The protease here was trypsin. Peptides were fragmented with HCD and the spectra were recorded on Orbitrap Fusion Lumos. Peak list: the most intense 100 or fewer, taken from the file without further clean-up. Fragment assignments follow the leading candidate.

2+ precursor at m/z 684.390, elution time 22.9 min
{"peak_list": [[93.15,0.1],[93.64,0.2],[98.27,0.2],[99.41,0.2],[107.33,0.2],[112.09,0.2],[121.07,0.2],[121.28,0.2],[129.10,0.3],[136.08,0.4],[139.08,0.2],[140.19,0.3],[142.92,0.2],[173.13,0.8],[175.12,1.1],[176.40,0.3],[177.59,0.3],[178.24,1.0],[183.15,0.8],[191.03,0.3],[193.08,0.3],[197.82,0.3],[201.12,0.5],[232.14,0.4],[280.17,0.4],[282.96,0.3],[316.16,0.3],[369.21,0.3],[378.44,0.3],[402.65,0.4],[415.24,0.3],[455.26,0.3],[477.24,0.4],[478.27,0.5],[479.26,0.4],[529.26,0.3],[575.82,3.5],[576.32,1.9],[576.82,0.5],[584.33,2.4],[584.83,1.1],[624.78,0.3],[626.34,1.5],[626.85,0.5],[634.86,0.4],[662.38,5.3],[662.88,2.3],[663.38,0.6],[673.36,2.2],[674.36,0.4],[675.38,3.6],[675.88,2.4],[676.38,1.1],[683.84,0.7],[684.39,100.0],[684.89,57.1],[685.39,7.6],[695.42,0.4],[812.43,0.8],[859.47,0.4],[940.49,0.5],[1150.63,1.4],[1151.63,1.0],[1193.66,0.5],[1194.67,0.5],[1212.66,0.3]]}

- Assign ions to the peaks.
  175.12 y1 +R, 232.14 y2 +G, 477.24 y5 +GST, 673.36 y7 +PV, 415.24 y8++ +R, 479.26 y9++ +Q, 584.33 y11++ +PI, 634.86 y12++ +T, 201.12 b2 +VT, 695.42 b6, 1193.66 b12, 316.16 y3-NH3, 812.43 y8-NH3, 940.49 y9-NH3, 1150.63 y11-NH3, 575.82 y11-NH3++, 626.34 y12-NH3++, 280.17 b3-H2O, 173.13 a2, 675.38 parent-H2O++, 684.39 parent++, 112.09 imm R-NH3, 576.32 y11-NH3++ isotope, 576.82 y11-NH3++ 2nd isotope, 584.83 y11++ isotope, 626.85 y12-NH3++ isotope, 674.36 y7 isotope, 675.88 parent-H2O++ isotope, 684.89 parent++ isotope, 685.39 parent++ 2nd isotope, 1151.63 y11-NH3 isotope, 1194.67 b12 isotope

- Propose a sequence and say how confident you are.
  VTPIQRPVGSTGR (0.99)

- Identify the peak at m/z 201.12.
  The peak at m/z 201.12 is b2: the first 2 residues (VT), charge 1+.

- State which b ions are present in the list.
  b2, b6 and b12.

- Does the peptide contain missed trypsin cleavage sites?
  The peptide contains none.

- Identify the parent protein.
  Trypsin (CTI16_05770, A0AAJ3RKW2), residues 477 to 489; the same sequence is also encoded elsewhere (other genes: 4).